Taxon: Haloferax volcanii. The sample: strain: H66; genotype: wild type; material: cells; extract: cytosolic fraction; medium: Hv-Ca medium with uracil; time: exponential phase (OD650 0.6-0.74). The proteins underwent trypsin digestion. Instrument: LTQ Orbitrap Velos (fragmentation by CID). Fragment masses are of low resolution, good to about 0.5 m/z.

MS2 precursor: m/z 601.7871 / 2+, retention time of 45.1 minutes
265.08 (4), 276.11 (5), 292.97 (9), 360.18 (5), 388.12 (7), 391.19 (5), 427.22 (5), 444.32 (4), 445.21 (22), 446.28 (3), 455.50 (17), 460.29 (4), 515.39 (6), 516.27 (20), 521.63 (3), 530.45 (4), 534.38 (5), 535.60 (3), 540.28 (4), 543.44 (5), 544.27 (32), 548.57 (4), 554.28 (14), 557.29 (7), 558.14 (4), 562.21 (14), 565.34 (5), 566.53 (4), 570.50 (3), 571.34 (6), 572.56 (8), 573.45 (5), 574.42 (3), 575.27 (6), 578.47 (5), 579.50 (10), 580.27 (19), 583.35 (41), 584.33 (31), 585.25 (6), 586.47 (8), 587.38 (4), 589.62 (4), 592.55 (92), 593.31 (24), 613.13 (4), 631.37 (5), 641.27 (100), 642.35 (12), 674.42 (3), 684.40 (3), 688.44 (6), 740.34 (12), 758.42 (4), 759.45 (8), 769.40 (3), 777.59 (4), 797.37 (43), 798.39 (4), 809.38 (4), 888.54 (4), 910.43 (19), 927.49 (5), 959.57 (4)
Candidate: EYIGVSYDTR, 99%
Mods: none
Molecular formula: C53H79N13O19
Monoisotopic mass: 1201.5615 Da
Mass error: -1.6 ppm
Matched intensity: 55%
Bond coverage: 7 of 9
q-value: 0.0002
Protein match: Uncharacterized protein (JK351_19775, A0A8T5CJA7)
Residues: 48-57
Residues whose order the peaks leave open: E1-Y2, T9-R10
Ion assignments:
mz,ion
641.27,y5
592.55,precursor-H2O 2+
797.37,y7
544.27,b5-H2O
445.21,b4-H2O
910.43,y8
554.28,y4
562.21,b5
642.35,y5 isotope
740.34,y6
292.97,b2
388.12,b3-H2O
276.11,y2
631.37,b6-H2O
927.49,b8
391.19,y3
265.08,a2
798.39,y7 isotope
446.28,b4-H2O isotope